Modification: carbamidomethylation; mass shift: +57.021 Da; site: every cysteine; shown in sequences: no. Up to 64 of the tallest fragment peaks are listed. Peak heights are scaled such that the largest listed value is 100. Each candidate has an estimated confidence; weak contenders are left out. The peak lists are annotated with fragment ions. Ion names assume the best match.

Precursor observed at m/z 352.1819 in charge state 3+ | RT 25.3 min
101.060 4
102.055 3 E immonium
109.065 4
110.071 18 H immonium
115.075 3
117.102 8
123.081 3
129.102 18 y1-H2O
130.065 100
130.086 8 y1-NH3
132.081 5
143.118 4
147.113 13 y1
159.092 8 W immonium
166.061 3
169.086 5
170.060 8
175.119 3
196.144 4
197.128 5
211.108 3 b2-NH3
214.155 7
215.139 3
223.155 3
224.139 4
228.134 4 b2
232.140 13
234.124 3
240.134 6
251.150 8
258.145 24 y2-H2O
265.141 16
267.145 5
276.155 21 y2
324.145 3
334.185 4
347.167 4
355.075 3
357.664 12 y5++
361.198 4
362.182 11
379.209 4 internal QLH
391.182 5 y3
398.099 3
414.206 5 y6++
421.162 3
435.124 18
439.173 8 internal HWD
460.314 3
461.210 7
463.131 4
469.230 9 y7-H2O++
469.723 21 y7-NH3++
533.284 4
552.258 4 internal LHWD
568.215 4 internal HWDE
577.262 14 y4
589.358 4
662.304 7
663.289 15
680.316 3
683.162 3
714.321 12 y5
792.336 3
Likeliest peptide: VQLHWDEK
Reliability: 99%
Modified residues: none
Elemental formula: C48H71N13O14
Mass error: -0.4 ppm
Explained intensity: 40%
Bonds covered: 6 of 7
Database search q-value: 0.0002
Order not fixed by the main ion series: V1-Q2

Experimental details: Proteolytic enzyme: trypsin. Note that the data were acquired on Orbitrap Exploris 480 with HCD fragmentation.